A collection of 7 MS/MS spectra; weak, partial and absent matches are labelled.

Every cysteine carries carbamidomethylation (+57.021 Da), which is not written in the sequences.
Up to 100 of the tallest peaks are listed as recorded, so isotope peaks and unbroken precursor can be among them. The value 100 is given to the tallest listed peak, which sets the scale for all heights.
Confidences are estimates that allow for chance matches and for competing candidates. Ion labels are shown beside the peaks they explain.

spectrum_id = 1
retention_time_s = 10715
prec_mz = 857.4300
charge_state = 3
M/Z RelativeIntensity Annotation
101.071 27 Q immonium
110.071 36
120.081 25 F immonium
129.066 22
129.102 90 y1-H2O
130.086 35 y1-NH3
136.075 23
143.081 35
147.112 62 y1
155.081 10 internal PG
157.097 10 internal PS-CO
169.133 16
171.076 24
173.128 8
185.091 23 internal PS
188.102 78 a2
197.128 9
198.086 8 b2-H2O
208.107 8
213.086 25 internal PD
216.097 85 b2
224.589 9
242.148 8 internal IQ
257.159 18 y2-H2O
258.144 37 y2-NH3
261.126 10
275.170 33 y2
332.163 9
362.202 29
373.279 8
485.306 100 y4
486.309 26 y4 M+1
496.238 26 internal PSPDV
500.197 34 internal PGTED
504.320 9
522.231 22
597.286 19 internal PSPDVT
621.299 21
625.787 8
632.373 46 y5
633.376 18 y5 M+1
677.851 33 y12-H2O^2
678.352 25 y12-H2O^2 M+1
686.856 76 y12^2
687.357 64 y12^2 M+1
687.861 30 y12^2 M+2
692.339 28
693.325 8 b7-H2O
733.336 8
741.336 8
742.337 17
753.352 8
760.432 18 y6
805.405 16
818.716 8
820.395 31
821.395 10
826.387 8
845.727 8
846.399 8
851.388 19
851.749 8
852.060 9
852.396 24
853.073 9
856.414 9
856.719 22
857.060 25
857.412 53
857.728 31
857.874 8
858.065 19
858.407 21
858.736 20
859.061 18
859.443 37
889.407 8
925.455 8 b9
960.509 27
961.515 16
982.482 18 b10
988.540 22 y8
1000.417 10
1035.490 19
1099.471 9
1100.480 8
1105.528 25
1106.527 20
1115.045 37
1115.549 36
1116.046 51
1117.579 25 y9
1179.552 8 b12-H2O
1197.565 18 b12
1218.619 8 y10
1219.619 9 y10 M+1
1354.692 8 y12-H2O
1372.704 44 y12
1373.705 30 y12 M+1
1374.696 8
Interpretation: NTPSPDVTLGTNPGTEDIQFPIQK selected as M+1
Est. probability: 0.90
PTMs: none | Elemental formula: C112H177N29O40 | Theoretical neutral mass: 2568.2708 Da | Intensity explained: 55% | Protein's organism: Homo sapiens | Neutral mass: 2569.268 Da (M+1 peak)

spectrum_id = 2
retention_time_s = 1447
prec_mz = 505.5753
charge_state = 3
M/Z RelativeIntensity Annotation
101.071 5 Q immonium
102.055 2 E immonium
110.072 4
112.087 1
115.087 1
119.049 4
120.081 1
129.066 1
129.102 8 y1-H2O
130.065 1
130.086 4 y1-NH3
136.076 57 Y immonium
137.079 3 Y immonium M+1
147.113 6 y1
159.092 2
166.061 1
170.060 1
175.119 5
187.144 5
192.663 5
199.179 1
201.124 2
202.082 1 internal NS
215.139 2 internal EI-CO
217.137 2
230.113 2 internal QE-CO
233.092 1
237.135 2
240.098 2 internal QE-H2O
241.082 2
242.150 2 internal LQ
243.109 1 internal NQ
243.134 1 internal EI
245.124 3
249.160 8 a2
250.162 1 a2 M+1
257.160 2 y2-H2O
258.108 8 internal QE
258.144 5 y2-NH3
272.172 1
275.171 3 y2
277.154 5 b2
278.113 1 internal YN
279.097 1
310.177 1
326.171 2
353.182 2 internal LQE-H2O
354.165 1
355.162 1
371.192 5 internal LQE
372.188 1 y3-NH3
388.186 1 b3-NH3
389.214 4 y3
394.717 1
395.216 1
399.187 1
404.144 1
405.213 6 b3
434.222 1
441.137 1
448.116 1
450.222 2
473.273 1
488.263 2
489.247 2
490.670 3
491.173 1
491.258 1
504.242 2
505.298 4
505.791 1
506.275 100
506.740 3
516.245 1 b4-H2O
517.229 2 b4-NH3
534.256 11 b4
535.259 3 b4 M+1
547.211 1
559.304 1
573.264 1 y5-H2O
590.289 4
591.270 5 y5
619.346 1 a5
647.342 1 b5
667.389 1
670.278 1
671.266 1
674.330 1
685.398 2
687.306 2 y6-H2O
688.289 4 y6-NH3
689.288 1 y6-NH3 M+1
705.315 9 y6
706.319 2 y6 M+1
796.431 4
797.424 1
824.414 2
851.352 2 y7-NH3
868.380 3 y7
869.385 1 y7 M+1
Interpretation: YLQEIYNSN[+0.9840]NQK
Est. probability: 0.70
Could also be: YLQEIYN[+0.9840]SNNQK [0.25]
Protein's organism: Homo sapiens | Neutral mass: 1513.704 Da

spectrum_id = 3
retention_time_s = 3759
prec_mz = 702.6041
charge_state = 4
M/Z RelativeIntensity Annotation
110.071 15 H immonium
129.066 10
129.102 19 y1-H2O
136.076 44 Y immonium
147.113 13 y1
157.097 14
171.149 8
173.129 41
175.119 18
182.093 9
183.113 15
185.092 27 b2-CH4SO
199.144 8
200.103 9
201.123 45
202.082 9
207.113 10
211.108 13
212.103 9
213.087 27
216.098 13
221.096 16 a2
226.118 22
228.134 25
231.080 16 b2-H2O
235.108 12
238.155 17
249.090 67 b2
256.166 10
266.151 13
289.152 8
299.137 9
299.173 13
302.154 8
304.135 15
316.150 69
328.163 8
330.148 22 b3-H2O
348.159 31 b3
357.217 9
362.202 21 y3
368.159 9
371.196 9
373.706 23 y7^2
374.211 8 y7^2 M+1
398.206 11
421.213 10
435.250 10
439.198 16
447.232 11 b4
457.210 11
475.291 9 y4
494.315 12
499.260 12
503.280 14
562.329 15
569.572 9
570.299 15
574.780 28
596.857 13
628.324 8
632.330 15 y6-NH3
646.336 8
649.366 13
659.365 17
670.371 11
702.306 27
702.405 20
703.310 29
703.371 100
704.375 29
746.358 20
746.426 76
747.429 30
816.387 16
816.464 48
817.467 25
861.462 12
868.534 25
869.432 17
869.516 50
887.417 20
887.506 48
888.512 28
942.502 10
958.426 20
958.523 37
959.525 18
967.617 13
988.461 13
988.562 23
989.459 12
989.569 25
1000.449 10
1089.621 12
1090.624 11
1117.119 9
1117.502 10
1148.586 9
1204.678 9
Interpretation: M[+15.9949]TVVQAYVGDVHYKEIPDPSSINTK
Est. probability: 0.90
PTMs: oxidation on M1 | Elemental formula: C124H195N31O41S | Theoretical neutral mass: 2806.3847 Da | Intensity explained: 18% | Protein's organism: Homo sapiens | Neutral mass: 2806.387 Da

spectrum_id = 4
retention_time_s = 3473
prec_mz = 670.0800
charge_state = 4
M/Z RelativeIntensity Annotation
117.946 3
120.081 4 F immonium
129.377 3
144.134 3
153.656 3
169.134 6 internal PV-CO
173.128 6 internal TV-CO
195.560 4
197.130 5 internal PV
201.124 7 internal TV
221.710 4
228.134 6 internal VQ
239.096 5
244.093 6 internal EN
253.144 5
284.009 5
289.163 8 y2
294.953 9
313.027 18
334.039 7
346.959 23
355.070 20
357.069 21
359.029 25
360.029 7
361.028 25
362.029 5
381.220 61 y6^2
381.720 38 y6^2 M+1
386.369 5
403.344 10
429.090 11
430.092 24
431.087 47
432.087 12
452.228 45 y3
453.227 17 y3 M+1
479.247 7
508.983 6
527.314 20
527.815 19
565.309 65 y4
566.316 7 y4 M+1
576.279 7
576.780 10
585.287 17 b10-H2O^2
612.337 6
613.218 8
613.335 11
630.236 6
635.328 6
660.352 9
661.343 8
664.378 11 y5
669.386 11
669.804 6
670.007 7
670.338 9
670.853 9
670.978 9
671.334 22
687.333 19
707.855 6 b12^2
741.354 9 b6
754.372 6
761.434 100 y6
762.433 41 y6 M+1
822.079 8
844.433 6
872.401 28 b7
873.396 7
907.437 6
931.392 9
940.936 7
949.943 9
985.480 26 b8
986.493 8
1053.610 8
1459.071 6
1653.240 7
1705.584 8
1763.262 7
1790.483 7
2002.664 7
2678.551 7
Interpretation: IFHDLDMLTTVQEENEPVIYNR selected as M+1
Est. probability: 0.65
Could also be: IFHDLDMLTTVQEEN[+0.9840]EPVIYNR [0.20]; other [0.15]
Protein's organism: Homo sapiens | Neutral mass: 2676.291 Da (M+1 peak)

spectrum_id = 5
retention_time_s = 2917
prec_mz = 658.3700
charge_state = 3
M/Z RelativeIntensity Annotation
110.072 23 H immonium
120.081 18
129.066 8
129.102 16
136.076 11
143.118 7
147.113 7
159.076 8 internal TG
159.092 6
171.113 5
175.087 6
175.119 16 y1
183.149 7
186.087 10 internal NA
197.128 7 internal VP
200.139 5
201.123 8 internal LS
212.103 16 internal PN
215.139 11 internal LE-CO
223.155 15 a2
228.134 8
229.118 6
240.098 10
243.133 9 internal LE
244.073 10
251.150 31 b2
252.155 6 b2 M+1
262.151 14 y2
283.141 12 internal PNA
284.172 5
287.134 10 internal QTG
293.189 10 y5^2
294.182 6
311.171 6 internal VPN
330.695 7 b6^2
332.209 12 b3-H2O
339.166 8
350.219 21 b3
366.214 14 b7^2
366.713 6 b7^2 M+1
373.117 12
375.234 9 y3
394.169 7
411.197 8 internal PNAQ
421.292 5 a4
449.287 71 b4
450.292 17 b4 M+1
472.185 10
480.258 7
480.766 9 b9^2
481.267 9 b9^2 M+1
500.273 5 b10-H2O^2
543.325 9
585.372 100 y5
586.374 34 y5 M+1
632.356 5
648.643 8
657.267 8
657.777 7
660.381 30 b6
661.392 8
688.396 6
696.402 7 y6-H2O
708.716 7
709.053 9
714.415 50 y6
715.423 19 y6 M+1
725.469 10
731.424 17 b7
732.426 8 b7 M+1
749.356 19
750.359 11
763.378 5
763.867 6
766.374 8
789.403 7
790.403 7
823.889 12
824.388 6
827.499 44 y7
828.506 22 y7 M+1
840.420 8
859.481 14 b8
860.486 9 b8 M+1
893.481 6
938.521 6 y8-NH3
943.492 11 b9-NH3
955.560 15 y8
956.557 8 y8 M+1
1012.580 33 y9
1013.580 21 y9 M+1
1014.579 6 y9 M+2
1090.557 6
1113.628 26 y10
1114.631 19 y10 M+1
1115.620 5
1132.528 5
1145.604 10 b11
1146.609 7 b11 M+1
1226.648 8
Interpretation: HLVVPNAQTGQLEPLLSR selected as M+1
Est. probability: 0.90
PTMs: none | Elemental formula: C87H146N26O26 | Theoretical neutral mass: 1971.0902 Da | Intensity explained: 71% | Protein's organism: Homo sapiens | Neutral mass: 1972.088 Da (M+1 peak)

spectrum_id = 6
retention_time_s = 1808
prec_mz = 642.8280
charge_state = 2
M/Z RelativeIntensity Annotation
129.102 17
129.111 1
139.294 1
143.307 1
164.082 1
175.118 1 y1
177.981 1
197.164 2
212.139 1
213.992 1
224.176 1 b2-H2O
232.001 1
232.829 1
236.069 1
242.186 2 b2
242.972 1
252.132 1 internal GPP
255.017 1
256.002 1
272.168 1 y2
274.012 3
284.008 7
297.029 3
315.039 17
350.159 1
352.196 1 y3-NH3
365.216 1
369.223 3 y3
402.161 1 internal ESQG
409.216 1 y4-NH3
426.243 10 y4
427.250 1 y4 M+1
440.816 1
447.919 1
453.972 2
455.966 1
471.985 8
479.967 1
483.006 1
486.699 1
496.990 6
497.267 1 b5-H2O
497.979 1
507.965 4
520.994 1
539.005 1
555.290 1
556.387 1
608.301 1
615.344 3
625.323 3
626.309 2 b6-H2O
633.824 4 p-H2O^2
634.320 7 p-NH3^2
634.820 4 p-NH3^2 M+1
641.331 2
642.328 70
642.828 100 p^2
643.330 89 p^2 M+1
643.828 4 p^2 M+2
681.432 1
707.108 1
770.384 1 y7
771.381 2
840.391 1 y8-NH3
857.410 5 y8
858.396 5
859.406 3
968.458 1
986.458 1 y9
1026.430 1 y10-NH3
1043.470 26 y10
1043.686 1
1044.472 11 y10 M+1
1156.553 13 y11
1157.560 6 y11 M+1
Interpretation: KLGQ[+0.9840]SESQGPPR
Est. probability: 0.60
Could also be: KLGQSESQ[+0.9840]GPPR [0.40]
Protein's organism: Homo sapiens | Neutral mass: 1283.641 Da

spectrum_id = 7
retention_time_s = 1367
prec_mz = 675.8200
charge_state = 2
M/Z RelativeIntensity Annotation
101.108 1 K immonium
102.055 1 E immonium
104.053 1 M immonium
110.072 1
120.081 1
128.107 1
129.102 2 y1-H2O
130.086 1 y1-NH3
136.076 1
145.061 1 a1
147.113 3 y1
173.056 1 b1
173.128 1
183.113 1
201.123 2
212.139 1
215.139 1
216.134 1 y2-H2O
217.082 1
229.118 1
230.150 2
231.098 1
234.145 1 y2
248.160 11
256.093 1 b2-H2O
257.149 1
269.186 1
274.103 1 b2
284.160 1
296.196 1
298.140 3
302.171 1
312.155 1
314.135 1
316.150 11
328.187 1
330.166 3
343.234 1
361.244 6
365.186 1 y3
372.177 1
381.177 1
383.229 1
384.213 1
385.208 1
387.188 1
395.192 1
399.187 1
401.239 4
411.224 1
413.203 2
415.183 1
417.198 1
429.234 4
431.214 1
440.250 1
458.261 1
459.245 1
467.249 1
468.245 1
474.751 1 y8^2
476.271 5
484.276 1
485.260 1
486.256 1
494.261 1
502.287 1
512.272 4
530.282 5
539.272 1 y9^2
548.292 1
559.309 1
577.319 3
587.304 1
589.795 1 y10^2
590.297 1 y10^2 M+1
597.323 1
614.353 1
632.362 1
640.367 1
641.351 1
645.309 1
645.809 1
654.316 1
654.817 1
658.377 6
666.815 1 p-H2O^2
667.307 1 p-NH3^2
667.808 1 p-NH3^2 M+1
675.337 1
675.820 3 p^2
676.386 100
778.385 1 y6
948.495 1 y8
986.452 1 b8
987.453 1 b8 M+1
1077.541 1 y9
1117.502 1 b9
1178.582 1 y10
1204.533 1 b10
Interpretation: [+43.0058]-ETEGLRQEMSK
Est. probability: 0.90
PTMs: carbamylation on the N-terminus | Elemental formula: C53H91N17O22S | Theoretical neutral mass: 1349.6245 Da | Intensity explained: 8% | Protein's organism: Homo sapiens | Neutral mass: 1349.625 Da

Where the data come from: The sample is from Homo sapiens. Protease: trypsin. The fragments were produced by HCD.